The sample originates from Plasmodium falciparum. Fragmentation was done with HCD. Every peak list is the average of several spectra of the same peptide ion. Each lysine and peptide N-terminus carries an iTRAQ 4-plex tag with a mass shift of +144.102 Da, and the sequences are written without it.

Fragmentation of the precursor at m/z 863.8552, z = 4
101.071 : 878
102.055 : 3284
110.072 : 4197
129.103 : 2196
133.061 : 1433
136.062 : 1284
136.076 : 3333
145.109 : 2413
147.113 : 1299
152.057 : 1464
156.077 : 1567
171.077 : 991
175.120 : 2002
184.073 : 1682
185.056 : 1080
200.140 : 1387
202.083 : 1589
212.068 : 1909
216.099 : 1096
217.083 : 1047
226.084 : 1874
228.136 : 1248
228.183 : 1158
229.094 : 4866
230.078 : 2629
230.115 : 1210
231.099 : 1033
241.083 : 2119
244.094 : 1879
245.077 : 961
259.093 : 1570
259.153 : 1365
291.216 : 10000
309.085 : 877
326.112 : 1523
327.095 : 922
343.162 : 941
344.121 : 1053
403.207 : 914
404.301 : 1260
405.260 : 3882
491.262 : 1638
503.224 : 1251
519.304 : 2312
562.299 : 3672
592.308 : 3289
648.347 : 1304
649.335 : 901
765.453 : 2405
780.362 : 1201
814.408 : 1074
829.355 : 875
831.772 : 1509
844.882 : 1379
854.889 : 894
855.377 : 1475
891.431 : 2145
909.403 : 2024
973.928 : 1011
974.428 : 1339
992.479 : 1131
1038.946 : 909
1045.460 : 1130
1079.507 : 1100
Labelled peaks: 291.216 (y1) | 592.308 (y4) | 891.431 (y7) | 992.479 (y8) | 1079.507 (y9) | 491.262 (b4) | 562.299 (b5) | 649.335 (b6) | 230.115 (int(SAA)) | 343.162 (int(GPST)) | 101.071 (Q immonium) | 102.055 (E immonium) | 145.109 (tag ion)
ID: STSAAST[+79.9663]S[+79.9663]DEISGSEGPSTESTSTGNQGEDK (15%) or STSAASTS[+79.9663]DEIS[+79.9663]GSEGPSTESTSTGNQGEDK (10%) or STSAASTS[+79.9663]DEISGS[+79.9663]EGPSTESTSTGNQGEDK (5%) or STSAAST[+79.9663]SDEIS[+79.9663]GSEGPSTESTSTGNQGEDK (5%) or another sequence or form (65%)